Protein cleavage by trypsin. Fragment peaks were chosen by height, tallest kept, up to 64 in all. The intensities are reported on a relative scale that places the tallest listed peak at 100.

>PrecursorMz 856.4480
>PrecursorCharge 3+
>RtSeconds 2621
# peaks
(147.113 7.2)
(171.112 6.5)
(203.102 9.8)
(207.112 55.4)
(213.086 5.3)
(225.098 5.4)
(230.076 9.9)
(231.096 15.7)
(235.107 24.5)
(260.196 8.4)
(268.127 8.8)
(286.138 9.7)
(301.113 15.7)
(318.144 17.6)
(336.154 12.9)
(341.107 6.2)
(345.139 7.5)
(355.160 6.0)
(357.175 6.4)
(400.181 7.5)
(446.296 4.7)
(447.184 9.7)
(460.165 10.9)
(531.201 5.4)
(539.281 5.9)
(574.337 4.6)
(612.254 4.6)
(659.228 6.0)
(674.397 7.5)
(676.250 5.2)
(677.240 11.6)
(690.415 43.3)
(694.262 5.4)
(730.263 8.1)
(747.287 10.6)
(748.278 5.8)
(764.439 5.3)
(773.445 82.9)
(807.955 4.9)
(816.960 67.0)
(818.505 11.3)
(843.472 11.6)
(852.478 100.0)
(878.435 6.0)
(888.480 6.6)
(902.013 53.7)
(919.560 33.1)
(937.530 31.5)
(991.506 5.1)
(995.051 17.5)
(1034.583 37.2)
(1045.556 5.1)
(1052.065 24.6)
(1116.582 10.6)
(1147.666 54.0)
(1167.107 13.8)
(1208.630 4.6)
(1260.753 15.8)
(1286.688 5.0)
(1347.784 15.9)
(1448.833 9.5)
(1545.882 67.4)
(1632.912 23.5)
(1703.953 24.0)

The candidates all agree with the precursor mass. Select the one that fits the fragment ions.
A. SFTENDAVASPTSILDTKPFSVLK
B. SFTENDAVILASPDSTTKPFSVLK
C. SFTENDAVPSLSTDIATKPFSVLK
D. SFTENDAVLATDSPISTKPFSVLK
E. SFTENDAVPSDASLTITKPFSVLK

Result: A, SFTENDAVASPTSILDTKPFSVLK. Counting the matched b and y ions gives 28 for A, 17 for B, 17 for C, 17 for D and 17 for E.

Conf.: 99%
What each peak is:
ion	m/z
y16^2+	852.478
y14^2+	773.445
y14	1545.882
y15^2+	816.960
a2	207.112
y10	1147.666
y17^2+	902.013
y6	690.415
y9	1034.583
y8	919.560
y18^2+	937.530
y20^2+	1052.065
b2	235.107
y16	1703.953
y15	1632.912
b3-18	318.144
y19^2+	995.051
y12	1347.784
y11	1260.753
int(TE)	231.096
int(NDA)	301.113
y22^2+	1167.107
b3	336.154
b6-17	677.240
y16-18^2+	843.472
y7	818.505
int(TEND)	460.165
y21^2+	1116.582
b7-18	747.287
int(ND)	230.076
int(TE-28)	203.102
b4-18	447.184
int(DAV)	286.138
y13	1448.833
y2	260.196
int(NDAV)	400.181
int(TEN)	345.139
y12^2+	674.397
y1	147.113
int(AV)	171.112
int(DAVA)	357.175
b7-17	748.278
b6	694.262
y14-18^2+	764.439
int(TE-18)	213.086
b6-18	676.250
y15-18^2+	807.955
y4	446.296
y10^2+	574.337